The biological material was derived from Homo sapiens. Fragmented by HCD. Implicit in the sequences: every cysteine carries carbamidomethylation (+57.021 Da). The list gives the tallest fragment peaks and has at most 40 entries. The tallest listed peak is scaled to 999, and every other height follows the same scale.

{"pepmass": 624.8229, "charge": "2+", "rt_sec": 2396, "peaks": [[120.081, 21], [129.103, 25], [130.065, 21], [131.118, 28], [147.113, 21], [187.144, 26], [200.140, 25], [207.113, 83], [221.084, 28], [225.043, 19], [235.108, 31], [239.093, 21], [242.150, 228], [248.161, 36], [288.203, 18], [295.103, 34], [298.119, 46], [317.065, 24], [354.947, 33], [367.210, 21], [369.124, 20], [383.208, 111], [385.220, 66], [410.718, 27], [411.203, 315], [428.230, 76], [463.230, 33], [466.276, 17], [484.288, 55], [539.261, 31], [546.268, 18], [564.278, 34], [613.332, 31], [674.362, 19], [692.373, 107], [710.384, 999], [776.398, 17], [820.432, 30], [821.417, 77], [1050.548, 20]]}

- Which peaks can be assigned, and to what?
  129.103 = y1-H2O, 147.113 = y1, 242.150 = int(LQ), 248.161 = y2, 298.119 = b2, 367.210 = y3-H2O, 383.208 = a3, 385.220 = y3, 410.718 = y7-H2O^2+, 411.203 = b3, 428.230 = int(WLQ), 463.230 = int(PEVH), 466.276 = y4-H2O, 484.288 = y4, 539.261 = b4, 564.278 = int(PEVHT), 613.332 = y5, 692.373 = y6-H2O, 710.384 = y6, 820.432 = y7-H2O, 821.417 = y7-NH3

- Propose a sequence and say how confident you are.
    (pyro)-QWLQPEVHTK	0.99

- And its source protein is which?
  Zinc finger protein 18 (ZNF18, P17022), residues 68 to 77.

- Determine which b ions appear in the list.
  b2, b3 and b4.